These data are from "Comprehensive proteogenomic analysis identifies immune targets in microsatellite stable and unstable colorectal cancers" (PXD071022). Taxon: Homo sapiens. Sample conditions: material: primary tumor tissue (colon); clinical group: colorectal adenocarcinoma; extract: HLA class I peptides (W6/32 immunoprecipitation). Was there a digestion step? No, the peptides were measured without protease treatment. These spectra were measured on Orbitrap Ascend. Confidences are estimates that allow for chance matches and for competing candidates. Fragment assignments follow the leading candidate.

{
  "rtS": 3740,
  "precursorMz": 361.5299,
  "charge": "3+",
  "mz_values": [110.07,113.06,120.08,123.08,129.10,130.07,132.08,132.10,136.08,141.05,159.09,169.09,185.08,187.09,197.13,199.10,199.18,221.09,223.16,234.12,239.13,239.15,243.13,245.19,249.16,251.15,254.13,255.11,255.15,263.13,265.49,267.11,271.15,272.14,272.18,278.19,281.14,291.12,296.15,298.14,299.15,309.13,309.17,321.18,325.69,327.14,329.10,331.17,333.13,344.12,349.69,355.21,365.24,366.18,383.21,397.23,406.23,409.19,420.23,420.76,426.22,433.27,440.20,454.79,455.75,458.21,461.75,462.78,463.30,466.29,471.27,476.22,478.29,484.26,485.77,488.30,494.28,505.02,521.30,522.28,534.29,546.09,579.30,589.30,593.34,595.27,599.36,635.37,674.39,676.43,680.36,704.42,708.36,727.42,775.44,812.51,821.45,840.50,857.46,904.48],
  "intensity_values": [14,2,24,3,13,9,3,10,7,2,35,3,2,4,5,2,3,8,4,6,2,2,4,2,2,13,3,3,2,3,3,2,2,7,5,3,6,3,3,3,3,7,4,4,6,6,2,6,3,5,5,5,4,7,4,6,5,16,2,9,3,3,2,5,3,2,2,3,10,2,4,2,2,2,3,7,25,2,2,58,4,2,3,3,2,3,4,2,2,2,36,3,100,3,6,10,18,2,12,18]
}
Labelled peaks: 674.39 -> y(6), 406.23 -> y(7)²⁺, 272.14 -> b(2), 409.19 -> b(3), 522.28 -> b(4), 708.36 -> b(5), 821.45 -> b(6), 461.75 -> b(7)²⁺, 397.23 -> y(7)-H2O²⁺, 254.13 -> b(2)-H2O, 255.11 -> b(2)-NH3, 904.48 -> b(7)-H2O, 494.28 -> a(4), 680.36 -> a(5), 223.16 -> internal-HI-CO, 251.15 -> internal-HI, 593.34 -> internal-RHIW, 110.07 -> immonium H, 159.09 -> immonium W
Putative IDs:
  DRHIWITAA	near certain
PTMs: none | Elemental formula: C49H75N15O13 | Calculated mass: 1081.5669 Da | Precursor error: +0.9 ppm | Bond coverage: 6 of 8 | Observed mass: 1081.568 Da | Order not shown by the fragments: D1-R2